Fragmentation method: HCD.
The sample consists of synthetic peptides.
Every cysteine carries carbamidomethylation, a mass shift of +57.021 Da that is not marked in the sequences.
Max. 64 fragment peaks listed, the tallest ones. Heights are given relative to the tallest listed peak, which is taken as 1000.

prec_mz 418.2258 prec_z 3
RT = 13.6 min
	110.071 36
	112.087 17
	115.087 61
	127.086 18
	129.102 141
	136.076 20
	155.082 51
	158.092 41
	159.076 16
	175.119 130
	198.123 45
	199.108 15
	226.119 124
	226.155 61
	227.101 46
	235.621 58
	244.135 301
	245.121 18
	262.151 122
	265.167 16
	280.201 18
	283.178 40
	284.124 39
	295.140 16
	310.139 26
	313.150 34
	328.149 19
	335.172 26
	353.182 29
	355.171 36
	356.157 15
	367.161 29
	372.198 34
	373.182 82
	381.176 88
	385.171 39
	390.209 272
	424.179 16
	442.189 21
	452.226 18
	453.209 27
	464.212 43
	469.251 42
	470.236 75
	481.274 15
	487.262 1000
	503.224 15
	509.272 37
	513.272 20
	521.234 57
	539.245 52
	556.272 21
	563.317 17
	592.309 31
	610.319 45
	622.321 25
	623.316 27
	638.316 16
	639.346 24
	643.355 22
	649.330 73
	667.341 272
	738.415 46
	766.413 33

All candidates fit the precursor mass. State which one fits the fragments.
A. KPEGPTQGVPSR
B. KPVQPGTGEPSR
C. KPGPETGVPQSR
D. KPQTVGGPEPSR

Option C, KPGPETGVPQSR. The counts of b and y ions that match are 6 for A, 3 for B, 12 for C and 3 for D.

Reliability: firm
Peak identities:
  112.087 imm. R-NH3
  127.086 int. PG-CO
  155.082 int. PG
  158.092 y_1-NH3
  159.076 int. TG
  175.119 y_1
  198.123 int. PQ-CO
  199.108 int. PE-CO
  226.119 int. PQ
  226.155 b_2
  227.101 int. PE
  235.621 y_4-NH3(2+)
  244.135 y_4(2+)
  245.121 y_2-NH3
  262.151 y_2
  265.167 b_3-H2O
  283.178 b_3
  284.124 int. GPE
  295.140 int. PQS-H2O
  310.139 int. PET-H2O
  313.150 int. PQS
  328.149 int. PET
  372.198 y_3-H2O
  373.182 y_3-NH3
  381.176 int. PGPE
  385.171 int. GPET
  390.209 y_3
  469.251 y_4-H2O
  470.236 y_4-NH3
  481.274 a_5
  487.262 y_4
  509.272 b_5
  539.245 int. PGPETG
  592.309 b_6-H2O
  610.319 b_6
  639.346 a_7
  643.355 y_6
  649.330 b_7-H2O
  667.341 b_7
  738.415 a_8
  766.413 b_8